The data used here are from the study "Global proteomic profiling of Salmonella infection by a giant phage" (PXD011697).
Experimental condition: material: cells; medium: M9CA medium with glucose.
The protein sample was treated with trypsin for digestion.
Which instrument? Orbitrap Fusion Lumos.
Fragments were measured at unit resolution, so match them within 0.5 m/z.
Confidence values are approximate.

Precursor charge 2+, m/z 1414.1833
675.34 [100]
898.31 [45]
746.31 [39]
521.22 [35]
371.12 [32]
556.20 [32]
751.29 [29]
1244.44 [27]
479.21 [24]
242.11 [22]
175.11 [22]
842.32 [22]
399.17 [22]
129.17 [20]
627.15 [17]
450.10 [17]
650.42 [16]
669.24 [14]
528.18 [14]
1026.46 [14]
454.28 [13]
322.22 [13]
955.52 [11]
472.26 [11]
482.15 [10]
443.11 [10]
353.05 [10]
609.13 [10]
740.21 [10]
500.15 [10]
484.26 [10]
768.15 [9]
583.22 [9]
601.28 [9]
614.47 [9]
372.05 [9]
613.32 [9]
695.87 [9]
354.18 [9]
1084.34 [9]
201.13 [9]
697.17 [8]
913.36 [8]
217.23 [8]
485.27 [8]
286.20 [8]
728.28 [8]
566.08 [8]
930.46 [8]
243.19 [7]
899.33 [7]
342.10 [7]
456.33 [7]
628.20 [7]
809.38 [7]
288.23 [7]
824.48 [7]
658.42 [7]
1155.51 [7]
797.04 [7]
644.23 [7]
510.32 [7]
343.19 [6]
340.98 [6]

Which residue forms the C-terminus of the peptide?
Residue: arginine (R).

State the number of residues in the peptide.
Residue count: 24.

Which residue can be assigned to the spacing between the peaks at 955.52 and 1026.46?
The interval measures 70.94 and matches alanine (A), residue mass 71.04.

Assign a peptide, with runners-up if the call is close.
LKEIENDLAESQNVC[+57.0215]SVFTEAQFR, probability 99%

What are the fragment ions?
  175.11 y1
  242.11 b2
  322.22 y2
  353.05 b3-H2O
  371.12 b3
  372.05 b3 13C
  450.10 y3
  456.33 a4
  484.26 b4
  521.22 y4
  613.32 b5
  650.42 y5
  751.29 y6
  824.48 b7-H2O
  842.32 b7
  898.31 y7
  899.33 y7 13C
  955.52 b8
  1026.46 b9
  1084.34 y9
  1155.51 b10
  1244.44 y10

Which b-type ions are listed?
b2, b3, b4, b5, b7, b8, b9 and b10.

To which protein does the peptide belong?
Uncharacterized protein (SPN3US_0026, G5DEB9), residues 26 to 49.

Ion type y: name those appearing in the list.
y1, y2, y3, y4, y5, y6, y7, y9 and y10.

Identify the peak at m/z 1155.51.
For m/z 1155.51, the assignment is b10: the first 10 residues (LKEIENDLAE), charge 1+.